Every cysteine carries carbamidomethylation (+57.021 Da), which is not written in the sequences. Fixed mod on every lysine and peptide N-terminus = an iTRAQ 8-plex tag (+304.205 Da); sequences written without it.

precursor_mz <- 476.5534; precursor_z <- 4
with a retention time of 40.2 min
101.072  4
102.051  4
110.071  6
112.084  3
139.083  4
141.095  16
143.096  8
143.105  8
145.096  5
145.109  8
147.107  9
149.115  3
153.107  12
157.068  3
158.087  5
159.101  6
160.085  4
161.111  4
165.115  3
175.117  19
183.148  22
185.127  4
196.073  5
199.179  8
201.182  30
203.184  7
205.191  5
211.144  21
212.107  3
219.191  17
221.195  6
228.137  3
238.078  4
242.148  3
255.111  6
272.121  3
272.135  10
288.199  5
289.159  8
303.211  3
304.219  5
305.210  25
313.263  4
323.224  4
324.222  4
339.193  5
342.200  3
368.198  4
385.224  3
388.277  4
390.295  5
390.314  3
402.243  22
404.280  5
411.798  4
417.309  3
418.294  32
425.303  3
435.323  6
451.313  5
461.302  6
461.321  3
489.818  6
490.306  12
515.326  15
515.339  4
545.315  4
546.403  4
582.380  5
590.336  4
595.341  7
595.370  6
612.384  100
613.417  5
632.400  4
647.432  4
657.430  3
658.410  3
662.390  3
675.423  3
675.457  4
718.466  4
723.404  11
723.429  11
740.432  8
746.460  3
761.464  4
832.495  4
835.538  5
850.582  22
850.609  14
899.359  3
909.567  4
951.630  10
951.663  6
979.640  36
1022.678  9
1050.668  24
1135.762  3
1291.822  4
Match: LKEALQPLINR
How sure: secure
Runners-up: none
Precursor error: -1.6 ppm; Matched intensity: 45%; Cleavages seen: 10 of 10; Taxon: Mus musculus; Neutral mass: 1902.184 Da
Peak annotations:
y(1)+: 175.117
y(2)-NH3+: 272.135
y(2)+: 289.159
intact tag: 305.210
y(3)-NH3+: 385.224
a(1)+: 390.295
y(3)+: 402.243
b(1)+: 418.294
y(4)+: 515.326
b(5)++: 582.380
y(5)-NH3+: 595.341
y(5)+: 612.384
y(6)-NH3+: 723.404
y(6)+: 740.432
b(2)+: 850.582
a(3)+: 951.630
b(3)+: 979.640
a(4)+: 1022.678
b(4)+: 1050.668
b(6)+: 1291.822

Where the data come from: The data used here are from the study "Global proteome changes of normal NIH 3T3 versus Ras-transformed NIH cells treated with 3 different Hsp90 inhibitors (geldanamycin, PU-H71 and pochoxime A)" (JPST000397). Organism of origin: Mus musculus. Sample details: material: cultured fibroblast cells; time: 24 h treatment; medium: DMEM with 10% fetal bovine serum; mixed in run: normal NIH-3T3 and Ras-transformed NIH-3T3 cells treated with vehicle (DMSO), geldanamycin, PU-H71 or pochoxime A. The protein sample was treated with trypsin for digestion. The mass spectrometer used for acquisition was TripleTOF 5600.